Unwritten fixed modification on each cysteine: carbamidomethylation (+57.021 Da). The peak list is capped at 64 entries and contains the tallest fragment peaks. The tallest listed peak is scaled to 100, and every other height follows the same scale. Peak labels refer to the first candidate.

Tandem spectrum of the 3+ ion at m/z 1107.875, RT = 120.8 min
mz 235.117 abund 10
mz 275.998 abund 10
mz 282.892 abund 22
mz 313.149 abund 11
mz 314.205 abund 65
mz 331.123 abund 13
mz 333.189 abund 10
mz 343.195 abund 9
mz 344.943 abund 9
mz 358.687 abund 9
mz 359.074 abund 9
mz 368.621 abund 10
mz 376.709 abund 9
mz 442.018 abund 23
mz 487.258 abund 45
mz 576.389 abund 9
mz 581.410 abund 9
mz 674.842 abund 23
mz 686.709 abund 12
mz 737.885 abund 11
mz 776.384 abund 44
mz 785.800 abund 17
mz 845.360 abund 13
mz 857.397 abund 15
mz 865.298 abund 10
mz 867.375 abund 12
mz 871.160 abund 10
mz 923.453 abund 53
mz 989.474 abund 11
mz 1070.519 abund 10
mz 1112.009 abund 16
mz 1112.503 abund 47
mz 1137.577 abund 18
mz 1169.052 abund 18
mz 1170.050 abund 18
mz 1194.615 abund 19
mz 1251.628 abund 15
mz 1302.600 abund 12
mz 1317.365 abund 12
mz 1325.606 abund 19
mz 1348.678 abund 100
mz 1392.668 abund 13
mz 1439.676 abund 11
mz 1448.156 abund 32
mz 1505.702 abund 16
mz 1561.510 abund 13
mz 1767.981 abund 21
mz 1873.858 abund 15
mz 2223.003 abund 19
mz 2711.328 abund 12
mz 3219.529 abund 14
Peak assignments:
333.19: y3+ +GTR
487.26: y5+ +PG
776.38: y8+ +STT
923.45: y9+ +F
1137.58: y11+ +TL
1194.62: y12+ +G
1251.63: y13+ +G
1348.68: y14+ +P
674.84: y14++
1873.86: y18+
2223.00: y21+ +PHD
1112.01: y21++
1448.16: y27++
314.21: b3+ +TVL
235.12: internal PH
313.15: internal TPGG
331.12: internal NDT
343.20: internal TQL
Sequences that fit:
1. TVLINDTTQLPHDYCTTPGGTLFSTTPGGTR 0.90
Share of listed intensity explained: 53%
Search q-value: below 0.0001
Protein match: Eukaryotic translation initiation factor 4E binding protein 2 (EIF4EBP2, A0A671XU92)
Residues: 17-47
Precursor neutral mass: 3320.603 Da

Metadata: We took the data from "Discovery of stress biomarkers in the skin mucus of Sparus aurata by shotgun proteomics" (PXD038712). The sample is from Sparus aurata. Digestion: trypsin. Spectra from Q Exactive.